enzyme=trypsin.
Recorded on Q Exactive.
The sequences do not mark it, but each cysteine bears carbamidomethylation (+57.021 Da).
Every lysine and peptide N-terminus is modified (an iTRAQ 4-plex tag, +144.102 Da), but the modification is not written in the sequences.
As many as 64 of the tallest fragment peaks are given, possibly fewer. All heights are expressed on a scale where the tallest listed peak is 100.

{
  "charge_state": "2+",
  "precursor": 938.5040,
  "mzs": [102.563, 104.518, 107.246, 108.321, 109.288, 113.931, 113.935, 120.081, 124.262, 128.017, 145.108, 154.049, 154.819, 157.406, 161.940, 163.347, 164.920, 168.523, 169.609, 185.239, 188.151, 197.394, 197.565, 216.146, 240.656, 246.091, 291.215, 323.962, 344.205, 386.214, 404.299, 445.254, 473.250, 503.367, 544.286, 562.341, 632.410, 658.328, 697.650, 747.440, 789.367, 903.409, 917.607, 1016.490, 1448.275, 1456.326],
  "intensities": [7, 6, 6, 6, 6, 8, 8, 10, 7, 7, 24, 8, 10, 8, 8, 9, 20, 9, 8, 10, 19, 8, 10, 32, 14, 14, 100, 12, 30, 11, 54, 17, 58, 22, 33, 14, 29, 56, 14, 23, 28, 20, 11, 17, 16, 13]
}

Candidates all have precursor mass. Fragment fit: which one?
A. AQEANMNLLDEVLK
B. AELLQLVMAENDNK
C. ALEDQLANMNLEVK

Chosen: A (AQEANMNLLDEVLK). Matched b and y ion counts: 13 for A, 2 for B and 3 for C.

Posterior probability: 0.99
Interpreted peaks:
m/z 291.215: y1
m/z 473.250: b3
m/z 658.328: b5
m/z 404.299: y2
m/z 544.286: b4
m/z 216.146: b1
m/z 344.205: b2
m/z 632.410: y4
m/z 789.367: b6
m/z 145.108: tag ion
m/z 747.440: y5
m/z 503.367: y3
m/z 903.409: b7
m/z 188.151: a1
m/z 1016.490: b8
m/z 445.254: a3
m/z 246.091: int. NM